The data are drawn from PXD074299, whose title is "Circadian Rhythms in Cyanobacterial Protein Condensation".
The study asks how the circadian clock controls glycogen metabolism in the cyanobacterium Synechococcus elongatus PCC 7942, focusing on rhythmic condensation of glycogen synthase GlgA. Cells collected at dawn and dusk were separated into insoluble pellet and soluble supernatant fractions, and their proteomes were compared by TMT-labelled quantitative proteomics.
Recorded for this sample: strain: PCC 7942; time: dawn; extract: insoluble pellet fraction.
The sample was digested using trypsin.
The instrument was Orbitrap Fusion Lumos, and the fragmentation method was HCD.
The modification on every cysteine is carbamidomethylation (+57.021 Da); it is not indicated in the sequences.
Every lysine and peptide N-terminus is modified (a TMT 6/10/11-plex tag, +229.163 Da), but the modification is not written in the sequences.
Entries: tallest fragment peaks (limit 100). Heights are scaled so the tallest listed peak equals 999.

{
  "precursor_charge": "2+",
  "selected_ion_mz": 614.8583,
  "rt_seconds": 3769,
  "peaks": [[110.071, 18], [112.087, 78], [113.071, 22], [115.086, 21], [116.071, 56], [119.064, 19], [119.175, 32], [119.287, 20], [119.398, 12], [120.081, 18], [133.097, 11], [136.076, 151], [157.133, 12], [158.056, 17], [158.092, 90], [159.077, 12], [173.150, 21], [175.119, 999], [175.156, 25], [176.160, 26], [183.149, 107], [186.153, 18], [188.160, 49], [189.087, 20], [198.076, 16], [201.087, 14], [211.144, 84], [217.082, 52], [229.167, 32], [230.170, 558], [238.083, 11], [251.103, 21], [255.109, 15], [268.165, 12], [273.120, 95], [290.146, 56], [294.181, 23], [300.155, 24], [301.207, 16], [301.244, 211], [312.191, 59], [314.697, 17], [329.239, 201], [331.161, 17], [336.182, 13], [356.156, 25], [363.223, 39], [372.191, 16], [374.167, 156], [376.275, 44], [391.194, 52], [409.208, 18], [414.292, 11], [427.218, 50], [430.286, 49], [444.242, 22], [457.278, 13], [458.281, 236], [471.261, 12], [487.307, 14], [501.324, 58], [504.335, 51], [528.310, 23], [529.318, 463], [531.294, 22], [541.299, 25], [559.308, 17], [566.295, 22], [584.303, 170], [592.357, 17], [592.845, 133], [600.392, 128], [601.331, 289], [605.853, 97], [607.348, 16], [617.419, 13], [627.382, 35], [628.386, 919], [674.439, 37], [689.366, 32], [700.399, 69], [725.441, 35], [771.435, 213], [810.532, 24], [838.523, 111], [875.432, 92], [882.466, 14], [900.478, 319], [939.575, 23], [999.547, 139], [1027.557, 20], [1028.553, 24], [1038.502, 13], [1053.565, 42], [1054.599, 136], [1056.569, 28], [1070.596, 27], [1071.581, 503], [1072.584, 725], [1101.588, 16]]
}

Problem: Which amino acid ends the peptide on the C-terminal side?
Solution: That is arginine (R).

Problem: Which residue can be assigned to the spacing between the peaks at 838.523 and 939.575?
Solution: Between the peaks lies a gap of 101.052, matching threonine (T), for which the residue mass is 101.048.

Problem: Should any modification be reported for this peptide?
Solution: Negative.

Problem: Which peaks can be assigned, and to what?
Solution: 175.12 (y1 +R), 290.15 (y2 +D), 391.19 (y3 +T), 601.33 (y5 +PI), 700.40 (y6 +V), 771.44 (y7 +A), 900.48 (y8 +E), 329.24 (b1 +V), 458.28 (b2 +E), 529.32 (b3 +A), 628.39 (b4 +V), 725.44 (b5 +P), 838.52 (b6 +I), 939.58 (b7 +T), 1054.60 (b8 +D), 158.09 (y1-17), 273.12 (y2-17), 374.17 (y3-17), 584.30 (y5-17), 882.47 (y8-18), 301.24 (a1), 430.29 (a2), 501.32 (a3), 600.39 (a4), 810.53 (a6), 605.85 (parent-18^2), 183.15 (internal PI-28), 189.09 (internal TD-28), 201.09 (internal EA), 211.14 (internal PI), 217.08 (internal TD), 268.17 (internal AVP), 294.18 (internal PIT-18), 300.16 (internal EAV), 312.19 (internal PIT), 427.22 (internal PITD), 112.09 (immonium R-17), 230.17 (cleaved tag)

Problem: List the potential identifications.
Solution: VEAVPITDR (very high, 99%)
Probably mixed in: ATEASADYQGLQK (3+), giving 376.28 (y1), 504.34 (y2), 531.29 (b3), 617.42 (y3), 674.44 (y4), 689.37 (b5), 875.43 (b7), 1038.50 (b8)